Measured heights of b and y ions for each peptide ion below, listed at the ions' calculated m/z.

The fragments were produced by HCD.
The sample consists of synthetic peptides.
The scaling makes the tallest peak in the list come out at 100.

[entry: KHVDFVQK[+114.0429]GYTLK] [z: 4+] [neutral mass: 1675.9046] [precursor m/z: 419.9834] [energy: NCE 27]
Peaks
[147.113, 69] <y1>|[240.632, 24] <b4^2>|
[260.197, 36] <y2>|[266.161, 15] <b2>|
[314.166, 8] <b5^2>|[361.245, 46] <y3>|
[363.700, 15] <b6^2>|[365.230, 9] <b3>|
[366.201, 4] <b8^3>|[412.237, 16] <y6^2>|
[427.730, 14] <b7^2>|[473.246, 5] <b11^3>|
[476.267, 14] <y7^2>|[524.308, 31] <y4>|
[525.801, 8] <y8^2>|[548.799, 4] <b8^2>|
[581.329, 100] <y5>|[599.335, 11] <y9^2>|
[627.325, 54] <b5>|[709.365, 16] <b11^2>|
[726.393, 27] <b6>|[823.467, 15] <y6>|
[854.452, 7] <b7>

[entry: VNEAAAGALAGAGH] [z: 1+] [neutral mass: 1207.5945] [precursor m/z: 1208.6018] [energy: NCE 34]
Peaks
[156.077, 64] <y1>|[213.098, 68] <y2>|
[214.119, 17] <b2>|[284.135, 28] <y3>|
[341.157, 89] <y4>|[343.161, 22] <b3>|
[412.194, 100] <y5>|[414.198, 19] <b4>|
[485.235, 16] <b5>|[525.278, 56] <y6>|
[556.273, 12] <b6>|[596.315, 15] <y7>|
[613.294, 23] <b7>|[653.337, 46] <y8>|
[684.331, 38] <b8>|[724.374, 29] <y9>|
[795.411, 14] <y10>|[797.415, 12] <b9>|
[866.448, 9] <y11>|[868.452, 4] <b10>|
[925.474, 4] <b11>|[995.490, 5] <y12>|
[996.511, 3] <b12>|[1053.532, 2] <b13>|
[1109.533, 4] <y13>

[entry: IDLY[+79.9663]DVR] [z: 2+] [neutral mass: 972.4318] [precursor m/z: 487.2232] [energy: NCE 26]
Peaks
[175.119, 9] <y1>|[229.118, 32] <b2>|
[274.187, 41] <y2>|[342.202, 3] <b3>|
[373.168, 31] <y5^2>|[430.681, 4] <y6^2>|
[632.244, 26] <y4>|[700.259, 4] <b5>|
[745.328, 65] <y5>|[860.355, 100] <y6>

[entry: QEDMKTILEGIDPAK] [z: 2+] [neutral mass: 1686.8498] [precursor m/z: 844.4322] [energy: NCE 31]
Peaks
[147.113, 23] <y1>|[218.150, 11] <y2>|
[258.108, 5] <b2>|[315.203, 100] <y3>|
[373.135, 16] <b3>|[430.230, 16] <y4>|
[504.176, 3] <b4>|[600.335, 20] <y6>|
[658.368, 8] <y12^2>|[715.882, 5] <y13^2>|
[729.378, 16] <y7>|[780.403, 9] <y14^2>|
[842.462, 30] <y8>|[955.546, 16] <y9>|
[1056.594, 39] <y10>|[1184.688, 12] <y11>|
[1315.729, 9] <y12>|[1373.662, 9] <b12>|
[1430.756, 5] <y13>

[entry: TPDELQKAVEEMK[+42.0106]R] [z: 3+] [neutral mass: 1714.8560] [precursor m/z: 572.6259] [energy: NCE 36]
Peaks
[175.119, 52] <y1>|[199.108, 15] <b2>|
[314.135, 11] <b3>|[345.224, 11] <y2>|
[442.230, 6] <b8^2>|[443.177, 11] <b4>|
[476.265, 30] <y3>|[516.779, 16] <y8^2>|
[556.261, 7] <b5>|[580.808, 4] <y9^2>|
[605.308, 52] <y4>|[637.350, 8] <y10^2>|
[684.320, 7] <b6>|[701.872, 14] <y11^2>|
[734.350, 100] <y5>|[759.385, 33] <y12^2>|
[807.911, 10] <y13^2>|[812.415, 2] <b7>|
[833.419, 79] <y6>|[883.452, 2] <b8>|
[904.456, 90] <y7>|[1032.551, 37] <y8>|
[1160.609, 14] <y9>

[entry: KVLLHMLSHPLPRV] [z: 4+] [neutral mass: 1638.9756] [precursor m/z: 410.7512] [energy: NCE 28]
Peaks
[118.086, 22] <y1>|[291.192, 97] <y5^2>|
[296.202, 9] <b5^2>|[353.876, 4] <b9^3>|
[359.722, 7] <y6^2>|[371.240, 100] <y3>|
[386.227, 9] <b10^3>|[396.222, 19] <y10^3>|
[403.238, 6] <y7^2>|[433.917, 11] <y11^3>|
[454.339, 5] <b4>|[459.780, 15] <y8^2>|
[471.611, 30] <y12^3>|[484.324, 11] <y4>|
[504.634, 43] <y13^3>|[508.306, 8] <b13^3>|
[525.300, 35] <y9^2>|[530.310, 36] <b9^2>|
[581.377, 44] <y5>|[591.398, 3] <b5>|
[593.829, 14] <y10^2>|[650.371, 11] <y11^2>|
[805.468, 4] <y7>|[835.522, 3] <b7>|
[922.554, 3] <b8>

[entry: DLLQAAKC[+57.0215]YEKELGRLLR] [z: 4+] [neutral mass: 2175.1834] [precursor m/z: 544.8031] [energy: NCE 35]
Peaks
[175.119, 9] <y1>|[229.118, 67] <b2>|
[342.202, 10] <b3>|[364.250, 10] <y6^2>|
[428.772, 5] <y7^2>|[470.261, 2] <b4>|
[479.594, 5] <y11^3>|[492.819, 17] <y8^2>|
[522.292, 17] <y12^3>|[541.298, 3] <b5>|
[545.971, 28] <y13^3>|[557.341, 10] <y9^2>|
[569.651, 91] <y14^3>|[612.335, 64] <b6>|
[638.872, 16] <y10^2>|[650.031, 100] <y16^3>|
[718.888, 31] <y11^2>|[782.935, 10] <y12^2>|
[818.454, 14] <y13^2>|[853.972, 22] <y14^2>

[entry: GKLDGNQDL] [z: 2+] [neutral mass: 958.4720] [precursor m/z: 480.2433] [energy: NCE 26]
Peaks
[132.102, 60] <y1>|[186.124, 27] <b2>|
[247.129, 47] <y2>|[293.153, 6] <b6^2>|
[299.208, 10] <b3>|[357.182, 14] <b7^2>|
[375.187, 6] <y3>|[414.235, 39] <b4>|
[414.696, 23] <b8^2>|[471.256, 13] <b5>|
[546.252, 3] <y5>|[585.299, 14] <b6>|
[661.279, 4] <y6>|[713.358, 33] <b7>|
[774.363, 5] <y7>|[828.385, 100] <b8>

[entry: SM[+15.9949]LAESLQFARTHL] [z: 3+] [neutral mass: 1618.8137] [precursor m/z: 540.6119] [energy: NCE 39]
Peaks
[132.102, 24] <y1>|[235.075, 100] <b2>|
[269.161, 30] <y2>|[299.177, 2] <y5^2>|
[348.159, 25] <b3>|[370.208, 10] <y3>|
[372.711, 4] <y6^2>|[419.196, 3] <b4>|
[436.741, 7] <y7^2>|[493.283, 9] <y8^2>|
[526.310, 19] <y4>|[536.799, 10] <y9^2>|
[597.347, 50] <y5>|[601.320, 5] <y10^2>|
[636.838, 11] <y11^2>|[693.380, 4] <y12^2>|
[744.415, 99] <y6>|[872.474, 72] <y7>|
[985.558, 20] <y8>|[1072.590, 29] <y9>|
[1201.632, 11] <y10>|[1272.670, 6] <y11>

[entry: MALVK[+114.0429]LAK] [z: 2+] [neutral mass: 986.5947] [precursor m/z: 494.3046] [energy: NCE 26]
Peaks
[147.113, 62] <y1>|[203.085, 71] <b2>|
[218.150, 40] <y2>|[316.169, 39] <b3>|
[331.234, 16] <y3>|[393.266, 25] <y6^2>|
[573.372, 70] <y4>|[672.440, 81] <y5>|
[785.524, 100] <y6>|[856.561, 71] <y7>

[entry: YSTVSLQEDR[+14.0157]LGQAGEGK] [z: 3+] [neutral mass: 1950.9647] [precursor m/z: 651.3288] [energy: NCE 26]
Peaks
[204.134, 4] <y2>|[251.103, 16] <b2>|
[352.150, 5] <b3>|[390.198, 1] <y4>|
[451.219, 2] <b4>|[522.775, 3] <y10^2>|
[587.297, 4] <y11^2>|[589.294, 1] <y6>|
[651.335, 100] <b6>|[707.868, 16] <y13^2>|
[751.384, 93] <y14^2>|[800.918, 36] <y15^2>|
[851.442, 74] <y16^2>|[894.958, 43] <y17^2>

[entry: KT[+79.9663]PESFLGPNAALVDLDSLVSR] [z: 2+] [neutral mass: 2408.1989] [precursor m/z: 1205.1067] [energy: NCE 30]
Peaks
[175.119, 13] <y1>|[262.151, 22] <y2>|
[310.116, 28] <b2>|[536.212, 20] <b4>|
[561.336, 53] <y5>|[623.244, 7] <b5>|
[676.362, 10] <y6>|[770.312, 11] <b6>|
[789.446, 53] <y7>|[883.396, 30] <b7>|
[904.473, 40] <y8>|[940.418, 12] <b8>|
[968.459, 7] <b18^2>|[1003.542, 34] <y9>|
[1050.552, 100] <y20^2>|[1116.626, 28] <y10>|
[1187.663, 33] <y11>|[1258.700, 14] <y12>|
[1469.796, 37] <y14>|[1526.817, 87] <y15>|
[1639.901, 16] <y16>|[1786.970, 10] <y17>

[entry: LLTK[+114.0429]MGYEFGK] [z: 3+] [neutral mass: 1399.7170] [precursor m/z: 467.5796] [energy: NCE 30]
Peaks
[147.113, 19] <y1>|[204.134, 40] <y2>|
[227.175, 41] <b2>|[285.684, 3] <b4^2>|
[322.158, 3] <y5^2>|[328.223, 4] <b3>|
[351.203, 64] <y3>|[416.189, 1] <y7^2>|
[480.245, 40] <y4>|[537.258, 24] <y8^2>|
[570.361, 2] <b4>|[587.782, 55] <y9^2>|
[643.309, 21] <y5>|[644.324, 18] <y10^2>|
[700.330, 100] <y6>|[758.423, 1] <b6>|
[831.371, 100] <y7>|[1073.508, 8] <y8>|
[1174.556, 2] <y9>

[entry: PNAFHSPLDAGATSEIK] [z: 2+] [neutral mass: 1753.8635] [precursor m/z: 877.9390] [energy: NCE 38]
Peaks
[147.113, 34] <y1>|[212.103, 62] <b2>|
[260.197, 37] <y2>|[283.140, 100] <b3>|
[430.208, 21] <b4>|[476.271, 16] <y4>|
[490.235, 7] <b9^2>|[554.265, 16] <b11^2>|
[567.267, 32] <b5>|[577.319, 22] <y5>|
[589.783, 4] <b12^2>|[654.299, 27] <b6>|
[705.378, 7] <y7>|[776.415, 25] <y8>|
[891.442, 11] <y9>|[979.463, 13] <b9>|
[1004.526, 4] <y10>|[1050.500, 6] <b10>|
[1101.579, 48] <y11>|[1107.522, 7] <b11>|
[1178.559, 12] <b12>|[1188.611, 28] <y12>|
[1325.670, 13] <y13>